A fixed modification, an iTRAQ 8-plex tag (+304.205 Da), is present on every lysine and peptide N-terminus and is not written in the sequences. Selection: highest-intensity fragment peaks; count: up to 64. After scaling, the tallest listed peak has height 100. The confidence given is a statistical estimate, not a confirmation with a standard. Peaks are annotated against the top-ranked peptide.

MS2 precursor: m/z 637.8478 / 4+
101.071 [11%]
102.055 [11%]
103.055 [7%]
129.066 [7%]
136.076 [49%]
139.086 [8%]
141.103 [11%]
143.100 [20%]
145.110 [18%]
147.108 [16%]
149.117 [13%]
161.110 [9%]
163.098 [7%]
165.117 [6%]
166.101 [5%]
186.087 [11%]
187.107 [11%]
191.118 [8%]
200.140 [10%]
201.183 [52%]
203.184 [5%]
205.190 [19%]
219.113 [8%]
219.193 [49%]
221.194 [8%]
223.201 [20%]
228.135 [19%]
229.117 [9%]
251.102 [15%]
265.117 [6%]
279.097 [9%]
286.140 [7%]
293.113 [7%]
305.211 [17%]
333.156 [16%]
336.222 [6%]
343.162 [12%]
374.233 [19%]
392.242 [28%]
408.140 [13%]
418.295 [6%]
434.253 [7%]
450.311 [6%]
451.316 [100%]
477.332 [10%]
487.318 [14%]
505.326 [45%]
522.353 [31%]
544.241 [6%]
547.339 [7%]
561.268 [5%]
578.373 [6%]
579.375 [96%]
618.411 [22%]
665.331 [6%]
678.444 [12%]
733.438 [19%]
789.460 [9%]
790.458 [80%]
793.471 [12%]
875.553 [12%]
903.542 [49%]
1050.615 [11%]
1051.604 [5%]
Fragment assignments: 451.316 [y1 +K] | 522.353 [y2 +A] | 579.375 [y3 +G] | 678.444 [y4 +V] | 793.471 [y5 +D] | 392.242 [b1 +S] | 505.326 [b2 +I] | 618.411 [b3 +I] | 733.438 [b4 +N[Deamidated]] | 790.458 [b5 +G] | 903.542 [b6 +I] | 1050.615 [b7 +F] | 487.318 [b2-H2O] | 477.332 [a2] | 875.553 [a6] | 101.071 [internal GA-CO] | 129.066 [internal GA] | 186.087 [internal AN] | 191.118 [internal FA-CO] | 200.140 [internal NL-CO] | 219.113 [internal FA] | 228.135 [internal NL] | 229.117 [internal IN[Deamidated]] | 251.102 [internal DY-CO] | 265.117 [internal YE-CO] | 279.097 [internal DY] | 286.140 [internal IN[Deamidated]G] | 293.113 [internal YE] | 333.156 [internal FAN] | 343.162 [internal NLD] | 408.140 [internal DYE] | 102.055 [immonium E] | 136.076 [immonium Y] | 305.211 [intact tag]
Candidate: SIIN[Deamidated]GIFANLDYEDVGAK
Conf.: 0.99
Mods: deamidation on N4; Precursor mass error: -2.4 ppm; Intensity explained: 68%; Bonds covered: 12 of 17; From protein: Hemoglobin beta embryonic-2 (A0A3Q1EXF3); Location: 10-27; Taxon: Acanthochromis polyacanthus; Observed mass: 2547.362 Da; Residues whose order the peaks leave open: A8-E13

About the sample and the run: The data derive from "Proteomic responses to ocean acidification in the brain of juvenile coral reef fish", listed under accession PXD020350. This one is from Acanthochromis polyacanthus. Sample details: material: whole brain; time: juvenile, 5 weeks old; extract: protein, tryptic peptides, SCX fractionated; mixed channels: control and elevated CO2 (short-term, long-term, inter-generational) for sensitive and tolerant parental phenotypes. Proteins were digested with trypsin. The measurements were made on Q Exactive HF.